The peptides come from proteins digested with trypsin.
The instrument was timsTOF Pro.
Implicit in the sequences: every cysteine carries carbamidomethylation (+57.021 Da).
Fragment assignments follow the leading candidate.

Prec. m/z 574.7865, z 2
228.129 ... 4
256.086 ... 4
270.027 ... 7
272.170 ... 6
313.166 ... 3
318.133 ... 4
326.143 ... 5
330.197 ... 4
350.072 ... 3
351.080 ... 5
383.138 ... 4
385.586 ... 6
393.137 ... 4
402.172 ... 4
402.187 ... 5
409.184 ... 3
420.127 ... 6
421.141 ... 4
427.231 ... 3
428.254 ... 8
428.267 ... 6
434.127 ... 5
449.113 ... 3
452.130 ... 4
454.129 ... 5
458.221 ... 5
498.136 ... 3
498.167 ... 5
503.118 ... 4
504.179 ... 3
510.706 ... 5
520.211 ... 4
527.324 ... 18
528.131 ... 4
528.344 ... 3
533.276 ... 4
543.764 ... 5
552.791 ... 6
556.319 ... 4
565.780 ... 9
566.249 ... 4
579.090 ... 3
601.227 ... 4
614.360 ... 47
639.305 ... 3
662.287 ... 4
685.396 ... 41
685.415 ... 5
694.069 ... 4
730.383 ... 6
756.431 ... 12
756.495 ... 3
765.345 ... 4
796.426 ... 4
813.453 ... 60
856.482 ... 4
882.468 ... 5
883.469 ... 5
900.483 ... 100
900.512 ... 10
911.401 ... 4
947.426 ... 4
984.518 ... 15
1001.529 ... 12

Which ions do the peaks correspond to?
272.170 y2, 428.254 y4, 527.324 y5, 614.360 y6, 685.396 y7, 756.431 y8, 813.453 y9, 900.483 y10, 1001.529 y11, 393.137 b4, 796.426 y9-17, 882.468 y10-18, 565.780 precursor-18^2

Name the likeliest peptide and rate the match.
  M(ox)TSGAASVVGPR (secure)

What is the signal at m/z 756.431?
The ion observed at m/z 756.431 is y8. It represents the last 8 residues (AASVVGPR), charge 1+.

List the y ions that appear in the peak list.
y2, y4, y5, y6, y7, y8, y9, y10 and y11.

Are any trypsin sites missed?
No site was missed.

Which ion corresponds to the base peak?
That's y10 at m/z 900.483, in other words the last 10 residues (SGAASVVGPR), charge 1+.